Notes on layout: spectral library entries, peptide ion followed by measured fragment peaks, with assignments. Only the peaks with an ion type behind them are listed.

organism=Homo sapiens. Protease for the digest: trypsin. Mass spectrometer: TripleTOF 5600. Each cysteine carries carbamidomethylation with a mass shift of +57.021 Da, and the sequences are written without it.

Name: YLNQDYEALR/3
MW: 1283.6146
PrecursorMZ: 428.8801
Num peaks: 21
84.045 72 Imm-E-H2O
86.095 81 Imm-L/I
136.076 465 Imm-Y
175.120 162 y1
249.163 165 a2
271.174 81 y2-NH3
277.156 173 b2
288.206 240 y2
314.173 257 EAL internal
358.140 108 NQD internal
359.243 973 y3
391.201 112 b3
470.276 334 y4-H2O
488.284 999 y4
519.263 123 b4
617.267 85 b5-NH3
633.335 87 y5-H2O
634.287 383 b5
651.346 283 y5
769.358 78 a6
797.339 118 b6
Conf.: very high, 99%

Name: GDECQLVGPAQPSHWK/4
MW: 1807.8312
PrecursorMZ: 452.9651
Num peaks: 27
84.046 163 Imm-E-H2O
86.097 221 Imm-L/I
101.071 81 Imm-Q
110.073 111 Imm-H
159.092 113 Imm-W
173.055 103 b2
226.122 117 GPA internal
302.100 110 b3
317.502 120 y8³⁺
333.195 142 y2
383.197 88 y6-NH3²⁺
400.133 111 ECQ-H2O internal
418.144 81 ECQ internal
462.133 182 b4
470.253 74 y3
475.758 106 y8²⁺
504.263 482 y9²⁺
508.233 95 PSHW internal
553.788 85 y10²⁺
557.292 96 y4
590.185 166 b5
636.341 95 y5-H2O
654.347 999 y5
703.265 163 b6
764.386 82 y6-H2O
765.353 115 y6-NH3
853.440 142 y7
Conf.: very high, 99%